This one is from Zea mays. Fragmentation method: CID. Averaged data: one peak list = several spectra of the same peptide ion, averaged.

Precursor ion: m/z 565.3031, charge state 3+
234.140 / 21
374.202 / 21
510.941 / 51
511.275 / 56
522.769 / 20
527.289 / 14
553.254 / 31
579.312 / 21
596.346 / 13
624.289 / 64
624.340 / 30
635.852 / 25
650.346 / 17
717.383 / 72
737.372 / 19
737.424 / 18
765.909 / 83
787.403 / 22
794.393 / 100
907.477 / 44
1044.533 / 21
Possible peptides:
1. YPYLLHLGIAGFDSK (99%)
Mods: none
Formula: C82H120N18O21
Share of listed intensity explained: 98%
Cleavages seen: 11 of 14
Protein match: 3-deoxy-manno-octulosonate cytidylyltransferase (KDSB, Q9M4G3)
Position in protein: 222-236
Order taken from the database: G11-D13, S14-K15
Assigned peaks:
234.140 / 21 y2
374.202 / 21 int(PYL)
510.941 / 51 y14(3+)
511.275 / 56 y14(3+)+i
522.769 / 20 y10(2+)
527.289 / 14 int(YLLH)
553.254 / 31 y5
579.312 / 21 y11(2+)
596.346 / 13 n/a
624.289 / 64 y6
624.340 / 30 int(PYLLH)
635.852 / 25 y12(2+)
650.346 / 17 b5
717.383 / 72 y13(2+)
737.372 / 19 y7
737.424 / 18 int(PYLLHL)
765.909 / 83 y14(2+)
787.403 / 22 b6
794.393 / 100 y8
907.477 / 44 y9
1044.533 / 21 y10